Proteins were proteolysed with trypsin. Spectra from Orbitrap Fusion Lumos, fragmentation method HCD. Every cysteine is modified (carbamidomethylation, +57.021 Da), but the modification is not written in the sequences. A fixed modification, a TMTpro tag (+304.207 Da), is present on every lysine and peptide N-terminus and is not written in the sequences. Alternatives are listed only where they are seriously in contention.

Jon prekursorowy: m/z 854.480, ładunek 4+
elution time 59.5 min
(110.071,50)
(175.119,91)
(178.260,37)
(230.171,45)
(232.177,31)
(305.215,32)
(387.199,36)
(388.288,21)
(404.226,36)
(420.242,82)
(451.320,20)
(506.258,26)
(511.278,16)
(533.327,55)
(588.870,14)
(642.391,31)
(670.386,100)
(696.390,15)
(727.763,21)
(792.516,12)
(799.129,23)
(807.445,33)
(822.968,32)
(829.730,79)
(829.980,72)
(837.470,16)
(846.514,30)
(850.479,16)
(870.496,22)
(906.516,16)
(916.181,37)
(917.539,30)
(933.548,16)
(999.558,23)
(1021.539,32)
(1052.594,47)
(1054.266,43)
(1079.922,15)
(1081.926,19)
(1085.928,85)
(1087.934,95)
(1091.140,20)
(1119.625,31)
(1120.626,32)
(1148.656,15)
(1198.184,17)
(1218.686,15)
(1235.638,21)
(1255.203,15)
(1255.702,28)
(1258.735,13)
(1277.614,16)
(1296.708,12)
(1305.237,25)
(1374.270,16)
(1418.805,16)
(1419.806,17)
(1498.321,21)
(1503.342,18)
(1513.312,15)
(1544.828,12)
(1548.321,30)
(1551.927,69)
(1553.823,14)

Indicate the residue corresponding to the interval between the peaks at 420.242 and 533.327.
Peak-to-peak difference 113.085; matches leucine or isoleucine (L/I), residue mass 113.084.

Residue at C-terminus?
It is arginine (R).

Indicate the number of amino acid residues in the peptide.
Its length is 21 residues.

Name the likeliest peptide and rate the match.
DLHHVDVDKTEVSLVWNKPDR [secure]

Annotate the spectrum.
m/z 110.071: imm(H)
m/z 175.119: y1
m/z 305.215: tag ion
m/z 387.199: y3
m/z 404.226: b4^2+
m/z 420.242: b1
m/z 511.278: b6^2+
m/z 533.327: b2
m/z 642.391: a3
m/z 670.386: b3
m/z 807.445: b4
m/z 906.516: b5
m/z 933.548: y5
m/z 1021.539: b6
m/z 1119.625: y6
m/z 1120.626: y6 M+1
m/z 1148.656: b15^2+
m/z 1218.686: y7
m/z 1235.638: b8
m/z 1255.203: y16^2+
m/z 1255.702: y16^2+ M+1
m/z 1418.805: y9
m/z 1419.806: y9 M+1

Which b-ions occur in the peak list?
b1, b2, b3, b4, b5, b6, b8 and b15.

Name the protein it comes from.
Titin (Ttn, A2ASS6), residues 19204 to 19224.

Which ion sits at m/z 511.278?
m/z 511.278 corresponds to b6^2+, i.e. the first 6 residues (DLHHVD), charge 2+.